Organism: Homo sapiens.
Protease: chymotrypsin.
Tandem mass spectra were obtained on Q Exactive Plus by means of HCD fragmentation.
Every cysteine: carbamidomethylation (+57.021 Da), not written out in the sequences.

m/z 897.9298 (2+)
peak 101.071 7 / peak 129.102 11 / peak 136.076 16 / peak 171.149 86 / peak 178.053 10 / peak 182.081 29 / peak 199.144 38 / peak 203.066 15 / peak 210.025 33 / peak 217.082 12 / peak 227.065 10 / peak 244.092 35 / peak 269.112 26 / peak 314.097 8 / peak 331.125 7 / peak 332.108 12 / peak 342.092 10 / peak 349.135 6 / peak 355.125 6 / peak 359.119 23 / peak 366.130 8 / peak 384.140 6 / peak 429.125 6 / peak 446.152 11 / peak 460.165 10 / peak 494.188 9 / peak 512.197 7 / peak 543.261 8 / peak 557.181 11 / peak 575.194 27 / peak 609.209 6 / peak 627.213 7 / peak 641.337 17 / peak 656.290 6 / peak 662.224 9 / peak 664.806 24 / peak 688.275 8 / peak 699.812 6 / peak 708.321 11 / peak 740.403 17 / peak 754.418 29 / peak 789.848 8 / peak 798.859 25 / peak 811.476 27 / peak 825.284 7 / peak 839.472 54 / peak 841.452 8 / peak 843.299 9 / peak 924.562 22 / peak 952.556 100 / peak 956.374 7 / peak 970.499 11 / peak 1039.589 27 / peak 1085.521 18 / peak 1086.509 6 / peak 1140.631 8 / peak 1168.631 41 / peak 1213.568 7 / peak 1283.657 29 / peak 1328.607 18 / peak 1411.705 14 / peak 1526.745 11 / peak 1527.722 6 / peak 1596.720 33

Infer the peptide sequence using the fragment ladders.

Precursor (2+) at m/z 897.9298: neutral mass 1793.845 Da.

Starting from water plus a proton (19.018), the y series reads from the C-terminus:
y1 182.081: +163.063 = Y
y2 269.112: +87.031 = S
y3 384.140: +115.028 = D
y4 512.197: +128.057 = Q
y? 843.299: +331.102 = residues not identified by this step
y? 956.374: +113.075 = L/I
y? 1596.720: +640.346 = residues not identified by this step
Step from the last y ion to MH+: 198.13 = a gap consistent with V + V

b series from the N-terminal end, starting value H+ (1.007):
b2 199.144: +198.137 = a gap consistent with V + V
b? 740.403: +541.259 = residues not identified by this step
b? 839.472: +99.069 = V
b? 952.556: +113.084 = L/I
b? 1039.589: +87.033 = S
b? 1168.631: +129.042 = E
b? 1283.657: +115.026 = D
b? 1411.705: +128.048 = Q
b? 1526.745: +115.040 = D
Remaining mass between the last b ion and MH+ - H2O: 250.10 = perhaps S + Y (order unknown)

These singly charged ions give only part of the sequence: [gap 198.137][gap 541.259]VLSEDQDSY. L stands for leucine or isoleucine, which have the same mass.

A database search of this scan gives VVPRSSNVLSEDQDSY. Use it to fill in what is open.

Gap 198.137 -> VV (198.137)
Gap 541.259 -> PRSSN (541.261)
The whole peptide comes to 1793.843 Da, against 1793.845 measured.

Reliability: very strong, 99%
Labelled peaks: [(182.081, "y1 +Y"), (269.112, "y2 +S"), (384.140, "y3 +D"), (512.197, "y4 +Q"), (843.299, "y7 +SED"), (956.374, "y8 +L"), (1596.720, "y14"), (798.859, "y14++"), (199.144, "b2 +VV"), (740.403, "b7"), (839.472, "b8 +V"), (952.556, "b9 +L"), (1039.589, "b10 +S"), (1168.631, "b11 +E"), (1283.657, "b12 +D"), (1411.705, "b13 +Q"), (1526.745, "b14 +D"), (366.130, "y3-H2O"), (494.188, "y4-H2O"), (609.209, "y5-H2O"), (825.284, "y7-H2O"), (789.848, "y14-H2O++"), (171.149, "a2"), (811.476, "a8"), (924.562, "a9"), (1140.631, "a11"), (203.066, "int. DS"), (217.082, "int. SE"), (244.092, "int. DQ"), (314.097, "int. SED-H2O"), (331.125, "int. QDS"), (332.108, "int. SED"), (359.119, "int. DQD"), (446.152, "int. DQDS"), (460.165, "int. SEDQ"), (641.337, "int. PRSSNV"), (101.071, "imm(Q)"), (136.076, "imm(Y)")]